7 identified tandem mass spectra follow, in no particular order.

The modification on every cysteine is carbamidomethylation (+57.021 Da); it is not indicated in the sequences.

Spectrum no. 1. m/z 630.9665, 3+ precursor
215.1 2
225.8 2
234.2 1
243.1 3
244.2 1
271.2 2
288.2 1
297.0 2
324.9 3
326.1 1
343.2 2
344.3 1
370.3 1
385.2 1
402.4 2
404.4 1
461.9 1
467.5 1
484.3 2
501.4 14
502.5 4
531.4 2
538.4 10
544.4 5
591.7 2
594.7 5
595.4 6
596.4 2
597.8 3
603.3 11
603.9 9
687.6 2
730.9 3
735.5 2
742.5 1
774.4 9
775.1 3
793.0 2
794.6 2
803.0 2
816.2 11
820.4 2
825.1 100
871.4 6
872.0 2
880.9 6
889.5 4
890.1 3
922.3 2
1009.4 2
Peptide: LETSSNHLSQM(+15.99)NEGISK
Match confidence: 99%
Modifications: oxidation on M11
Mass error: -0.7 ppm
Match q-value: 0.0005
Source protein: Methyl-accepting chemotaxis protein TlpB (tlpB, P39217)
Residues: 403-419
Observed mass: 1889.878 Da
Ions assigned: a2+ 215.1, b2+ 243.1, y13++ 730.9, y14++ 774.4, y15-H2O++ or y15-NH3++ 816.2, y15++ 825.1, y16++ 889.5

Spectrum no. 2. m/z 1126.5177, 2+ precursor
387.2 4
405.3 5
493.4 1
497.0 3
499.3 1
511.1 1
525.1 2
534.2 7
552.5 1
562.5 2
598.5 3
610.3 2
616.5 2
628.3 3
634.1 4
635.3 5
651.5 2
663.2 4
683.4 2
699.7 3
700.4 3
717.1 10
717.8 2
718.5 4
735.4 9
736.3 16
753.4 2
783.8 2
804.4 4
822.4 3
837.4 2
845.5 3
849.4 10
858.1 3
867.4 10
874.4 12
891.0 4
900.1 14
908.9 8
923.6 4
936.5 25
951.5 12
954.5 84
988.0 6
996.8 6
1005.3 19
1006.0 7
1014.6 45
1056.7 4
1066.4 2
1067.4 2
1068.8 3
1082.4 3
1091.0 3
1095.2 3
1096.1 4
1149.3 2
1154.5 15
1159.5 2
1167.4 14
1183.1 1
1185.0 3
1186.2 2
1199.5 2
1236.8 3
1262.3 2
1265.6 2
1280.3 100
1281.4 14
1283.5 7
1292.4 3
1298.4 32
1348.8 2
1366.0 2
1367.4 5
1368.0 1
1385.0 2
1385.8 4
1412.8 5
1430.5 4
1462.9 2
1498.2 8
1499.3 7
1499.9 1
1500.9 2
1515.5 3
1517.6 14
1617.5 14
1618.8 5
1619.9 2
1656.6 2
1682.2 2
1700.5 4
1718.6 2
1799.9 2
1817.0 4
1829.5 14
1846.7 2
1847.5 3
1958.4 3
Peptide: (-17.03)-QIPNPTTSFESISMTTEEEK
Match confidence: 99%
Modifications: cyclisation to pyroglutamate on the N-terminus
Mass error: +0.3 ppm
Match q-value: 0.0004
Source protein: Replication initiation factor RepA (repA, Q84BM6)
Residues: 250-269
Observed mass: 2251.021 Da
Ions assigned: y3-H2O+ 387.2, y3+ 405.3, y4+ 534.2, y5+ 635.3, b7-H2O+ 717.1, b7+ 735.4, y6+ 736.3, b8-H2O+ 804.4, b8+ 822.4, y7-H2O+ 849.4, y7+ 867.4, y16-H2O++ 900.1, y16++ 908.9, y8-H2O+ 936.5, b9-H2O+ 951.5, y8+ 954.5, y18-H2O++ 1005.3, y18++ 1014.6, y9+ 1067.4, y10+ 1154.5, b11-H2O+ 1167.4, y11-H2O+ 1265.6, y11+ 1283.5, b12+ 1298.4, b13+ 1385.8, y12+ 1430.5, y13+ 1517.6, b15+ 1617.5, y14+ 1618.8, y14+ iso1 1619.9, y16+ 1817.0

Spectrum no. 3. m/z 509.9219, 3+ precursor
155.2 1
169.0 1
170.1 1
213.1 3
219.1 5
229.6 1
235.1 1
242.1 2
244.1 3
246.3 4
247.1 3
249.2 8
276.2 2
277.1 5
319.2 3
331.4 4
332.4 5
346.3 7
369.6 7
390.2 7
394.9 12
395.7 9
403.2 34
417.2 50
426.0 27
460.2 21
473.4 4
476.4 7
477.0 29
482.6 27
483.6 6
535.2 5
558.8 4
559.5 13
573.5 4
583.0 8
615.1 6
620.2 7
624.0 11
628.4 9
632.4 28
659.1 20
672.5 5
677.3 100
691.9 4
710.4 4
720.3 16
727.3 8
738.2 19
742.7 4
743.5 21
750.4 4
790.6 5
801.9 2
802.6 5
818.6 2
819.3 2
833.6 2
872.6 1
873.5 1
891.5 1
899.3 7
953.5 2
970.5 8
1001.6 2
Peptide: M(+15.99)VVYQTIGETGWK
Match confidence: 99%
Modifications: oxidation on M1
Mass error: -0.0 ppm
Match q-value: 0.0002
Source protein: Methyl-accepting chemotaxis protein McpC (mcpC, P54576)
Residues: 245-257
Observed mass: 1526.744 Da
Ions assigned: a2+ 219.1, b2+ 247.1, b3+ 346.3, y3+ 390.2, b7-H2O++ 417.2, b7++ 426.0, y11-H2O++ 632.4, y6+ 677.3, b6-H2O+ 720.3, b6+ 738.2, y7+ 790.6

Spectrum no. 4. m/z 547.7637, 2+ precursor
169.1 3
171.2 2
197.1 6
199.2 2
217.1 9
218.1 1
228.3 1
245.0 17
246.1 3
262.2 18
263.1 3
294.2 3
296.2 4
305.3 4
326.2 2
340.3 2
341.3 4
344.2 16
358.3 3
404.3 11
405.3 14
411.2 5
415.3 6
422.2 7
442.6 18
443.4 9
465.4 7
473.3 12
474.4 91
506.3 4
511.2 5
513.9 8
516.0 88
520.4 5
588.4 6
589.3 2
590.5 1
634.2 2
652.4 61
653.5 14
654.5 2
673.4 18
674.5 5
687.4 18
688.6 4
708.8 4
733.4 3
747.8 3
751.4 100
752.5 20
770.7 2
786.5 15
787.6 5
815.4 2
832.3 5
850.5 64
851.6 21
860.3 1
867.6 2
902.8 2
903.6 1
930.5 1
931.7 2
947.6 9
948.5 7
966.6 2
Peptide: FPVVDDQM(+15.99)K
Match confidence: 99%
Modifications: oxidation on M8
Mass error: +1.3 ppm
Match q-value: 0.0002
Source protein: Uncharacterized protein YtoI (ytoI, O34921)
Residues: 225-233
Observed mass: 1093.513 Da
Ions assigned: a2+ 217.1, b2+ 245.0, y2+ 294.2, b3-H2O+ 326.2, b3+ 344.2, y3-H2O+ 404.3, y3-NH3+ 405.3, y3+ 422.2, y8++ 474.4, y5-H2O+ 634.2, y5+ 652.4, y5+ iso1 653.5, b6+ 673.4, b6+ iso1 674.5, y6-H2O+ 733.4, y6+ 751.4, y6+ iso1 752.5, y7+ 850.5, y7+ iso1 851.6, y8+ 947.6, b8+ 948.5

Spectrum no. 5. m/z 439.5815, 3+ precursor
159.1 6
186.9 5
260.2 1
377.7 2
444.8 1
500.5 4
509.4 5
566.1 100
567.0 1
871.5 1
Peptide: SVIEEKIEEIK
Match confidence: 90%
Modifications: none
Mass error: -0.6 ppm
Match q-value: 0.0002
Source protein: DNA topoisomerase 4 subunit A (parC, Q45066)
Residues: 483-493
Observed mass: 1315.723 Da
Ions assigned: a2+ 159.1, b2+ 186.9, y2+ 260.2, y8++ 509.4, y9++ 566.1

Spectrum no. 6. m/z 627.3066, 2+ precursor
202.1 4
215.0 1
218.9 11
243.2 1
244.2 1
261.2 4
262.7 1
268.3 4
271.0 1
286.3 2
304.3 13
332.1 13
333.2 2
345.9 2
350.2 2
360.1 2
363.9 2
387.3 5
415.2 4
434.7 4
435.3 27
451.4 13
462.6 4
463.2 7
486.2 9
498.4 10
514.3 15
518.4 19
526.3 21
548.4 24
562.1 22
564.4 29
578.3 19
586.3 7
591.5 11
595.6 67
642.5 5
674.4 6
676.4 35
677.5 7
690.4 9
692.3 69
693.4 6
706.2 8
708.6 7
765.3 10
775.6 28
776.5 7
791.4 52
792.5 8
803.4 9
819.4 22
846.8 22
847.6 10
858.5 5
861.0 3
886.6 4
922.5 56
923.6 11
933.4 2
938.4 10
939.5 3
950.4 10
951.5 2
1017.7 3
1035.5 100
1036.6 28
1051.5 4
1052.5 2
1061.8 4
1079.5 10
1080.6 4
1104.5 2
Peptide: AM(+15.99)LMVQLM(+15.99)ER
Match confidence: 99%
Modifications: oxidation on M2 and oxidation on M8
Mass error: +0.7 ppm
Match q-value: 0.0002
Source protein: Uncharacterized protein YtoI (ytoI, O34921)
Residues: 429-438
Observed mass: 1252.599 Da
Ions assigned: b2+ 218.9, y2+ or a3+ 304.3, b3+ 332.1, a4+ 435.3, y3+ 451.4, b4+ 463.2, y8++ 518.4, b5+ 562.1, y4+ 564.4, y5-H2O+ 674.4, b6+ 690.4, y5+ 692.3, y5+ iso1 693.4, y6+ 791.4, y6+ iso1 792.5, b7+ 803.4, y7+ 922.5, y7+ iso1 923.6, b8-NH3+ 933.4, b8+ 950.4, b8+ iso1 951.5, y8+ 1035.5, y8+ iso1 1036.6, a9+ 1051.5, b9+ 1079.5, b9+ iso1 1080.6

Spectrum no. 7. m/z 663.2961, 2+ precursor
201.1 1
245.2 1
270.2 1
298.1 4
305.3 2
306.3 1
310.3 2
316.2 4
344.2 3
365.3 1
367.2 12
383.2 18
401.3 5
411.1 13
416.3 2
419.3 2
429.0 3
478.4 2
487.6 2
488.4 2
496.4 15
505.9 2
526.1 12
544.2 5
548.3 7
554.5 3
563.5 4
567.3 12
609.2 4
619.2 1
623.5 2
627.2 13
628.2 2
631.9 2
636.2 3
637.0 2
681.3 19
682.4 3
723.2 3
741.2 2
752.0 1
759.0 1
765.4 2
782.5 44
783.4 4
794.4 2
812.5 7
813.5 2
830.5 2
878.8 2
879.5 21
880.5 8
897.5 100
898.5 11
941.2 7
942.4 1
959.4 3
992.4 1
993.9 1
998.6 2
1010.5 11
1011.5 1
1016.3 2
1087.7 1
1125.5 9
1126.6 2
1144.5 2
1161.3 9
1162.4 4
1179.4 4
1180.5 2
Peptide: EADIDTNAEGYK
Match confidence: 99%
Modifications: none
Mass error: -0.5 ppm
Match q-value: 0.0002
Source protein: Menaquinol:cytochrome c reductase cytochrome c subunit (qcrC, P46913)
Residues: 174-185
Observed mass: 1324.578 Da
Ions assigned: b3-H2O+ 298.1, b3+ 316.2, y3+ 367.2, y7-H2O++ or y7-NH3++ 383.2, a4+ 401.3, b4-H2O+ 411.1, y4+ 496.4, y9++ 505.9, b5-H2O+ 526.1, b5+ 544.2, y10++ 563.5, y5+ 567.3, b6-H2O+ 627.2, b6-H2O+ iso1 628.2, y6+ 681.3, y6+ iso1 682.4, y7+ 782.5, y7+ iso1 783.4, b8-H2O+ 812.5, y8-H2O+ 879.5, y8+ 897.5, y8+ iso1 898.5, b9+ 959.4, b10-H2O+ 998.6, y9+ 1010.5, y9+ iso1 1011.5, y10+ 1125.5, y10+ iso1 1126.6

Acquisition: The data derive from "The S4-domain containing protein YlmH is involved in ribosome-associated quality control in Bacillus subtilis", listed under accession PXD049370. Biological source: Bacillus subtilis subsp. subtilis str. 168. The study looks for new ribosome rescue factors in Bacillus subtilis and identifies YlmH as a ribosome-associated quality control factor. Proteomics of anti-FLAG pull-downs (YlmH-FLAG, other tagged proteins and an untagged control) confirmed that YlmH co-purifies with 50S ribosomal subunit proteins. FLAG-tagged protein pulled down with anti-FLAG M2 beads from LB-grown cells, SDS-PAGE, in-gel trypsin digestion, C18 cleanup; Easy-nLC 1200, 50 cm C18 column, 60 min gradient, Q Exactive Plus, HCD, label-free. The protease here was trypsin. Data were collected on Q Exactive Plus. Fragments were measured at unit resolution, so match them within 0.5 m/z.